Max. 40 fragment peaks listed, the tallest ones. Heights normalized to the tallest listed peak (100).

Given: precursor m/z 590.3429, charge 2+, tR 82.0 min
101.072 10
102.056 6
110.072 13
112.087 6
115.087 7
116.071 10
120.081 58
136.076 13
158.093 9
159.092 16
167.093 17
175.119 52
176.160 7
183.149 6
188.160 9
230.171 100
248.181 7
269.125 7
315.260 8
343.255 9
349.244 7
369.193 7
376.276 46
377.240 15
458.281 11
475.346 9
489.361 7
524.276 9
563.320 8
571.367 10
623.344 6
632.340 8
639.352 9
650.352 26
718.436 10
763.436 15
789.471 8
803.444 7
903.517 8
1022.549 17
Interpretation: [TMT6plex]-FWSLLER (prob. 98%)
PTMs: a TMT 6/10/11-plex tag on the N-terminus
Chemical formula: C54[13C]4H87N12[15N]O13
Theoretical neutral mass: 1178.6651 Da
Precursor mass error: +5.2 ppm
Share of listed intensity explained: 54%
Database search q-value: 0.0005
From protein: Cytosolic endo-beta-N-acetylglucosaminidase (Engase, Q8BX80)
Residues: 374-380
Ions assigned:
230.17	whole tag
120.08	F immonium
175.12	y1+
650.35	b3+
159.09	W immonium
763.44	b4+
377.24	b1+
158.09	y1-NH3+
563.32	b2+
632.34	b3-H2O+
803.44	y6+
349.24	a1+
112.09	R-NH3 immonium
102.06	E immonium

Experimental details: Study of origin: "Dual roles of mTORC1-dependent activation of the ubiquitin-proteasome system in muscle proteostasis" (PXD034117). Sample: Mus musculus. Recorded for this sample: material: skeletal muscle. Proteins were digested with trypsin. Instrument of acquisition: Q Exactive HF.